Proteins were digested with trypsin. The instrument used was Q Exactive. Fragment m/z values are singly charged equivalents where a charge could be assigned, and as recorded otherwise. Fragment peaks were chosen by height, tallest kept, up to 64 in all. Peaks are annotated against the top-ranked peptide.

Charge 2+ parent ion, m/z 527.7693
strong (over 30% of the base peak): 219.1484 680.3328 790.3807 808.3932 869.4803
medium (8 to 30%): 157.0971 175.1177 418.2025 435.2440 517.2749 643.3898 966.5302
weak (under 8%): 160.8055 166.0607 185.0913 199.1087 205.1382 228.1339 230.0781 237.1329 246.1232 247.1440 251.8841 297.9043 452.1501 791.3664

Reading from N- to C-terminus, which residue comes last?
Residue: arginine (R).

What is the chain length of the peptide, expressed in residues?
8 amino acid residues.

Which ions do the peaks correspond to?
175.1177 [y1 +R], 418.2025 [y3 +NE], 517.2749 [y4 +V], 680.3328 [y5 +Y], 808.3932 [y6 +Q], 247.1440 [b2 +FV], 790.3807 [y6-H2O], 791.3664 [y6-NH3], 219.1484 [a2], 228.1339 [VQ internal]

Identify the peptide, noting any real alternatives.
FVQYVNER (firm)

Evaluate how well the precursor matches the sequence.
The calculated m/z is 527.7694, so the error is -0.3 ppm.